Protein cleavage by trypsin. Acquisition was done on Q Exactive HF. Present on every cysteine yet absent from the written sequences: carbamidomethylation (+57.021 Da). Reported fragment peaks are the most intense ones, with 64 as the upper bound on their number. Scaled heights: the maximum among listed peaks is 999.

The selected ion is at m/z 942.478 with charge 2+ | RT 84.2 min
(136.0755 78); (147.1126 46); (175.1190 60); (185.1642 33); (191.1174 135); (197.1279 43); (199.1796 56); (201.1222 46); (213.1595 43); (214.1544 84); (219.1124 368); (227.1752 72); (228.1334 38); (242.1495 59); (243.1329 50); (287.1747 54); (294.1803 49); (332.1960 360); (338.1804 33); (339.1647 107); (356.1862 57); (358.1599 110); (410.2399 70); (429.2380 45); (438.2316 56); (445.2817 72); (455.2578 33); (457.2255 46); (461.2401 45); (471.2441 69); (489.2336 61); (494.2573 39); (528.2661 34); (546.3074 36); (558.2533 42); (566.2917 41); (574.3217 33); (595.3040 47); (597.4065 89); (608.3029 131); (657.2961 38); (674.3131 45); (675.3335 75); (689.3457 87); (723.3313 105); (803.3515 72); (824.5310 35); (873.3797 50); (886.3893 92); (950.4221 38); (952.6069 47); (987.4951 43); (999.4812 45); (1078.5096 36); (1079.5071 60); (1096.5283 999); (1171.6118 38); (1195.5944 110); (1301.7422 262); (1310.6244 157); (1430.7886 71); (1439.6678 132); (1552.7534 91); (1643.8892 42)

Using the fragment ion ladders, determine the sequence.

Precursor m/z 942.478 at 2+ works out to 1882.941 Da neutral mass.

y fragments, read from the C-terminus, starting with one water and one proton (19.018):
y1 147.1126: +128.0948 = K
y2 294.1803: +147.0677 = F
y4 494.2573: +200.0770 = possibly A + E
y5 608.3029: +114.0456 = N
y6 723.3313: +115.0284 = D
y7 886.3893: +163.0580 = Y
y8 999.4812: +113.0919 = L/I
y9 1096.5283: +97.0471 = P
y10 1195.5944: +99.0661 = V
y11 1310.6244: +115.0300 = D
y12 1439.6678: +129.0434 = E
y13 1552.7534: +113.0856 = L/I
MH+ minus the last y ion: 331.20 = an open gap

b series, reading in from the N-terminus, initial value a proton (1.007):
b2 219.1124: +218.1051 = possibly A + F
b3 332.1960: +113.0836 = L/I
b4 445.2817: +113.0857 = L/I
b5 574.3217: +129.0400 = E
b6 689.3457: +115.0240 = D

From these steps alone: <gap 218.1051>LLEDVPLYDN<gap 200.0770>FK. Any L could be I.

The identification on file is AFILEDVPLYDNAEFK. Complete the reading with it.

218.1051 Da is AF, whose residues add up to 218.106.
200.0770 Da is AE, whose residues add up to 200.080.
Whole peptide: calculated 1882.935 Da, measured 1882.941.

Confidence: firm
Explained peaks:
mz,ion
136.0755,immonium Y
147.1126,y1
191.1174,a2
197.1279,int. VP
199.1796,int. IL-28
219.1124,b2
227.1752,int. IL
243.1329,int. LE
294.1803,y2
332.1960,b3
358.1599,int. LED
445.2817,b4
457.2255,int. LEDV
471.2441,int. ILED
489.2336,int. PLYD
494.2573,y4
574.3217,b5
608.3029,y5
674.3131,int. PLYDNA
689.3457,b6
723.3313,y6
886.3893,y7
999.4812,y8
1078.5096,y9-18
1079.5071,y9-17
1096.5283,y9
1195.5944,y10
1310.6244,y11
1439.6678,y12
1552.7534,y13
Probable second peptide in the scan: QINVEPANALFLTDVIK (2+), giving b2 242.1495, b4 455.2578, y12 1301.7422, y13 1430.7886, y15 1643.8892